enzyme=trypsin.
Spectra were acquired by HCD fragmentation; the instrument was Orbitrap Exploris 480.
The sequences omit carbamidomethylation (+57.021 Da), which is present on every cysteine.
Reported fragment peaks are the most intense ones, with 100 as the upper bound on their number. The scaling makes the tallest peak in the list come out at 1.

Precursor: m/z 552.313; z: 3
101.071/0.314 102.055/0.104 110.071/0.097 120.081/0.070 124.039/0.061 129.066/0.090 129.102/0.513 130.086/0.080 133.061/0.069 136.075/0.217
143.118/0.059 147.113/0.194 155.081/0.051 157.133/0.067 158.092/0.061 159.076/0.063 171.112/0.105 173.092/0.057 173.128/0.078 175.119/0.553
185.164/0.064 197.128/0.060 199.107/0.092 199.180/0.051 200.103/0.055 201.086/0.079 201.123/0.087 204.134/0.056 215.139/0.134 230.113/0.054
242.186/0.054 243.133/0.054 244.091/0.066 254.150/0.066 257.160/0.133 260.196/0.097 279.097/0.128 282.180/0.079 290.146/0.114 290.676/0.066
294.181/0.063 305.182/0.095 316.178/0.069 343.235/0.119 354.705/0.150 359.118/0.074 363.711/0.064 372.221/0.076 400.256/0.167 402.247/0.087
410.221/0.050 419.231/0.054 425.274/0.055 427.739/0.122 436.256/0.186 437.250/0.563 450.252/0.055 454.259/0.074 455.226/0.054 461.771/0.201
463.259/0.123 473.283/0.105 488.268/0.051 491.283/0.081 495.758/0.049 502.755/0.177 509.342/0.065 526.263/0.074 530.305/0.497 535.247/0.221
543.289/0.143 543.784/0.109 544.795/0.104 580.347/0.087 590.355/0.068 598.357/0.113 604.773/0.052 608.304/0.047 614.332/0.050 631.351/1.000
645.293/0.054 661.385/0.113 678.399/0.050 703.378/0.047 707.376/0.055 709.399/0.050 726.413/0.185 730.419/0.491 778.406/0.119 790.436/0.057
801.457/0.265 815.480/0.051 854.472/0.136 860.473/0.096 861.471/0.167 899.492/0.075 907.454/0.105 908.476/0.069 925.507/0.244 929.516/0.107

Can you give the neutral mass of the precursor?
The m/z less the proton mass (1.00728), all multiplied by 3, is 1653.917 Da.

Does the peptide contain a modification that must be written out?
None to report.

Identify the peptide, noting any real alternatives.
KLSAPTQQAVTGALNR (very strong, 99%)

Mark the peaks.
- 631.351: y6
- 175.119: y1
- 530.305: y5
- 730.419: y7
- 101.071: imm Q
- 801.457: y8
- 925.507: b9
- 726.413: b7
- 400.256: b4
- 354.705: b7-18(2+)
- 854.472: b8
- 463.259: b9(2+)
- 427.739: b8(2+)
- 598.357: b6
- 929.516: y9
- 171.112: int(AV)
- 473.283: y4
- 199.107: int(PT)
- 129.066: int(GA)
- 201.123: int(LS)
- 402.247: y3
- 580.347: b6-18
- 173.128: int(LS-28)
- 526.263: int(PTQQA)
- 908.476: b9-17
- 316.178: y6(2+)
- 290.676: b6-18(2+)
- 363.711: b7(2+)
- 159.076: int(SA)
- 158.092: y1-17
- 143.118: int(AV-28)
- 200.103: int(QA)
- 707.376: y14(2+)
- 419.231: b8-17(2+)
- 230.113: int(TQ)
- 242.186: b2
- 455.226: int(PTQQ)
- 614.332: y6-17

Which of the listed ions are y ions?
y1, y3, y4, y5, y6, y7, y8, y9 and y14.